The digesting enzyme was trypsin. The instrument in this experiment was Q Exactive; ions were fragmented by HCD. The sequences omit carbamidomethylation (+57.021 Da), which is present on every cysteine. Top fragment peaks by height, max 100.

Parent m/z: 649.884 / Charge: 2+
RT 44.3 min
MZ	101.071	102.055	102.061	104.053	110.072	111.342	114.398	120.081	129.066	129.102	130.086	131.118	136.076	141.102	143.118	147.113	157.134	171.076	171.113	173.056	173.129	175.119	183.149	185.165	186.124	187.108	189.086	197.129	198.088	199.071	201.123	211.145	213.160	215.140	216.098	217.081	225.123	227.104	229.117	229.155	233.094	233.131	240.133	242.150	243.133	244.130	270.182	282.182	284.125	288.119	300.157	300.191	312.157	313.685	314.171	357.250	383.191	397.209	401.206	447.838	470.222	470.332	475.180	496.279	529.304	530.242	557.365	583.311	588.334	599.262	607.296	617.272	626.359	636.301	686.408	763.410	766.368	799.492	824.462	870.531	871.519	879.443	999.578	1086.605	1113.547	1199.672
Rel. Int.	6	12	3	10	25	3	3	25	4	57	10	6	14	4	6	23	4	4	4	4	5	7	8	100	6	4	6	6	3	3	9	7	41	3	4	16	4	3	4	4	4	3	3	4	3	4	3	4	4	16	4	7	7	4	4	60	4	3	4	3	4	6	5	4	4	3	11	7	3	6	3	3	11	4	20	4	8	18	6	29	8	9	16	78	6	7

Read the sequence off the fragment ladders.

The precursor ion at m/z 649.884 carries charge 2+, so its neutral mass is 1297.753 Da.

y series from the C-terminal end, starting value H2O + H+ (19.018):
y1 147.113: +128.095 = K
y3 357.250: +210.137 = a gap (could be L/I + P, in either order)
y4 470.332: +113.082 = L/I
y5 557.365: +87.033 = S
y6 686.408: +129.043 = E
y7 799.492: +113.084 = L/I
y8 870.531: +71.039 = A
y9 999.578: +129.047 = E
y10 1086.605: +87.027 = S
From the last y ion to the intact peptide (MH+): 212.16 = a gap (could be L/I + V, in either order)

b series read N-terminus first; origin at a proton (1.007):
b2 213.160: +212.153 = a gap (could be L/I + V, in either order)
b3 300.191: +87.031 = S

From these steps alone: [212.153]SEALESL[210.137]K. Mass does not tell L from I, so L stands for either.

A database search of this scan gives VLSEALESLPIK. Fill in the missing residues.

VL accounts for the 212.153 gap (calc. 212.152).
PI accounts for the 210.137 gap (calc. 210.137).
Peptide mass: 1297.749 Da (calculated).

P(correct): 99%
Identified fragments:
102.055	Imm-E
129.102	y1-H2O
130.086	y1-NH3
147.113	y1
173.129	LS-CO internal
183.149	LP-CO internal
185.165	a2
189.086	SE-CO internal
199.071	SE-H2O internal
201.123	LS internal
211.145	LP internal
213.160	b2
215.140	LE-CO internal
217.081	SE internal
225.123	LE-H2O internal
243.133	LE internal
282.182	b3-H2O
288.119	SEA internal
300.191	b3
314.171	EAL internal
357.250	y3
401.206	LSEA internal
470.332	y4
557.365	y5
686.408	y6
799.492	y7
870.531	y8
999.578	y9
1086.605	y10